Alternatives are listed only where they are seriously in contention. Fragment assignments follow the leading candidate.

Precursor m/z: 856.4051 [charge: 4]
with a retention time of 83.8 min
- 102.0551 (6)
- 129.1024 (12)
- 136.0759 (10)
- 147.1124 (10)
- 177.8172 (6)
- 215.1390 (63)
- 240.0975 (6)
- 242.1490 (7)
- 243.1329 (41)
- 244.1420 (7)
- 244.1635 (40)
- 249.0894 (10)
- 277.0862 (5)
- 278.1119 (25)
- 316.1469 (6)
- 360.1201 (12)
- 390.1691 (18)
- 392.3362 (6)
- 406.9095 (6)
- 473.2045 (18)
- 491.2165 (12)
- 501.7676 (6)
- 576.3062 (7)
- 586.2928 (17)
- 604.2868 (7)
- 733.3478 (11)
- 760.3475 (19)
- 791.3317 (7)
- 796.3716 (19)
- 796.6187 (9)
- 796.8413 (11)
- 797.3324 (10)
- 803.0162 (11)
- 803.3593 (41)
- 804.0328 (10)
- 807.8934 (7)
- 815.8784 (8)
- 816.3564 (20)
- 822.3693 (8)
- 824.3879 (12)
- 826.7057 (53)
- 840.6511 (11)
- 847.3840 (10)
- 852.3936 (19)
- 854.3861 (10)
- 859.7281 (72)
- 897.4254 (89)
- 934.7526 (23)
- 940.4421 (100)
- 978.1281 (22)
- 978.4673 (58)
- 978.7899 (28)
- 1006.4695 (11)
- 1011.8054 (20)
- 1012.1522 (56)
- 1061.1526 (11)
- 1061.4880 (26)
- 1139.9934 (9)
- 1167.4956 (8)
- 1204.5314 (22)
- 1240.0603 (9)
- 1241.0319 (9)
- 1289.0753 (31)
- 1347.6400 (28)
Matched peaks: 102.0551 is Imm-E, 129.1024 is y1-H2O, 147.1124 is y1, 215.1390 is a2, 243.1329 is b2, 244.1635 is y2, 249.0894 is internal M(+15.99)T, 277.0862 is internal EM(+15.99), 390.1691 is b3, 473.2045 is b4-H2O, 491.2165 is b4, 586.2928 is b5-H2O, 733.3478 is b6, 803.0162 is y21^3+, 826.7057 is y22^3+, 859.7281 is y23^3+, 897.4254 is y24^3+, 940.4421 is y25^3+, 978.1281 is y26^3+, 978.4673 is y26^3+ M+1, 978.7899 is b26^3+, 1011.8054 is y27^3+, 1289.0753 is y23^2+
Candidate sequences:
1. LEM(+15.99)TLEIVAESEHEERPAGQGRDEPNMNPK (0.90)
PTMs: oxidation on M3; Elemental formula: C141H228N42O53S2; Calculated mass: 3421.5878 Da; Mass error: +1.0 ppm; Backbone bonds with an ion: 11 of 29; Precursor neutral mass: 3421.591 Da; Residues whose order the peaks leave open: L1-E2, E10-N26, M27-N28

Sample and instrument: Sample source (organism): Homo sapiens. Digestion protease: trypsin. Ions fragmented via HCD.